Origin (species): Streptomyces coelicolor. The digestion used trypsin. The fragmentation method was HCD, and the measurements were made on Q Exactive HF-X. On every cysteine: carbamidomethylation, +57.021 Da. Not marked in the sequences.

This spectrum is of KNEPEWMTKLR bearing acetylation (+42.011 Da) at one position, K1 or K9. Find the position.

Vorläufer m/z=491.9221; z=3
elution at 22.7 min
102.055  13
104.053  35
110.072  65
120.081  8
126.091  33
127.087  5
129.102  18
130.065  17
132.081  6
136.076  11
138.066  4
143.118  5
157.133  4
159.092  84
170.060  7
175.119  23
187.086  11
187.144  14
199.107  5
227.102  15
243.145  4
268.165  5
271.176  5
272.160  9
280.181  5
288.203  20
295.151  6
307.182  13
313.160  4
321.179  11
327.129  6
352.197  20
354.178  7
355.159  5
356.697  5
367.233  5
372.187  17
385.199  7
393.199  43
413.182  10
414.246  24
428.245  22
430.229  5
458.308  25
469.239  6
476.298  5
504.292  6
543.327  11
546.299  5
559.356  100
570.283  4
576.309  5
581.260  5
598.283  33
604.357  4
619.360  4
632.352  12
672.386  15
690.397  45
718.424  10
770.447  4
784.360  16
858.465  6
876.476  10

K9 carries the modification: KNEPEWMTK(ac)LR. What is seen for y4 at 559.356, b5 at 598.283 and y5 at 690.397 fits K9 and does not fit K1.

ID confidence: 0.99
Annotation: 102.055 imm. E | 104.053 imm. M | 126.091 imm. K(ac)-NH3 | 143.118 imm. K(ac) | 159.092 imm. W | 175.119 y1 | 199.107 int. EP-CO | 227.102 int. EP | 243.145 b2 | 271.176 y2-NH3 | 272.160 int. TK(ac) | 280.181 y4(2+) | 288.203 y2 | 354.178 b3-H2O | 355.159 b3-NH3 | 372.187 b3 | 413.182 int. PEW | 430.229 y6-NH3(2+) | 458.308 y3 | 469.239 b4 | 559.356 y4 | 570.283 a5 | 581.260 b5-NH3 | 598.283 b5 | 672.386 y5-H2O | 690.397 y5 | 784.360 b6 | 858.465 y6-H2O | 876.476 y6